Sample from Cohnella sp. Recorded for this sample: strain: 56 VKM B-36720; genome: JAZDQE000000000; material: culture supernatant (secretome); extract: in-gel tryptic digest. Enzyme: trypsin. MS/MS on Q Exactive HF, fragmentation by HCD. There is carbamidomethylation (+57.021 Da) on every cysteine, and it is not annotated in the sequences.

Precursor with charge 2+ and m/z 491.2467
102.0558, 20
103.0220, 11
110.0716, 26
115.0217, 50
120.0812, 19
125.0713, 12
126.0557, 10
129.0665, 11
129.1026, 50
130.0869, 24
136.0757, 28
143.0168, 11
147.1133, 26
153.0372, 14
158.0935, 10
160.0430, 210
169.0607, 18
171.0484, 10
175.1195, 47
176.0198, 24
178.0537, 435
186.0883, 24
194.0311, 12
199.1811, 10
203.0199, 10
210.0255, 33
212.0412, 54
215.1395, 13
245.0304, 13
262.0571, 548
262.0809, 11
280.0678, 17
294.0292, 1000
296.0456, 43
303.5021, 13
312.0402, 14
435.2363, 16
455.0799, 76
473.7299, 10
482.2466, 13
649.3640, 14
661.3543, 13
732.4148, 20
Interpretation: GQM[Oxidation]TILM[Oxidation]R
Certainty: high
Molecular formula: C39H72N12O13S2
Precursor mass error: +0.5 ppm
Bonds covered: 4 of 7
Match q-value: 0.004
Measured neutral mass: 980.479 Da
Order not fixed by the main ion series: G1-Q2, T4-I5, L6-M7
What each peak is: 175.1195 [y1]; 435.2363 [y3]; 649.3640 [y5]; 186.0883 [b2]; 169.0607 [b2-NH3]; 158.0935 [a2]; 482.2466 [p-H2O++]